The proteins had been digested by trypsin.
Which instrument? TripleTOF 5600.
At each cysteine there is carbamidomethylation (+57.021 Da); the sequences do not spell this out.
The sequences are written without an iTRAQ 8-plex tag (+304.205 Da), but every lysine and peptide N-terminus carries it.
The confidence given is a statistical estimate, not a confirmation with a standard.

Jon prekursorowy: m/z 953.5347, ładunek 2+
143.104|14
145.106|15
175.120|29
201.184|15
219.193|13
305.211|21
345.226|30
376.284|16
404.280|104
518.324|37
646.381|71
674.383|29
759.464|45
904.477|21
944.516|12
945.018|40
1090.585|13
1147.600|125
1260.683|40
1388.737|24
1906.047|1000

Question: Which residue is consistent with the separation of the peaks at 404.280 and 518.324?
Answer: The gap comes to 114.044. The residue that fits is asparagine (N), residue mass 114.043.

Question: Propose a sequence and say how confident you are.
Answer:
* VNQIGSVTESIEAVR - 0.99

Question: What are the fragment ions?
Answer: parent (1906.047) | y11 (1147.600) | b1 (404.280) | b3 (646.381) | b4 (759.464) | parent-NH3++ (945.018) | y12 (1260.683) | b2 (518.324) | y3 (345.226) | y6 (674.383) | y1 (175.120) | y13 (1388.737) | cleaved tag (305.211) | y8 (904.477) | a1 (376.284) | y10 (1090.585) | parent-H2O++ (944.516)

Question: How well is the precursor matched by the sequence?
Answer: theoretical_mz=953.5310; error=+3.9 ppm.

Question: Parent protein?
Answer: phosphopyruvate hydratase (Ahy_B05g074162, A0A444YY24), residues 354 to 368 (other genes whose proteins hold it: 3).

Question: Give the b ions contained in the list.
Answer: b1, b2, b3 and b4.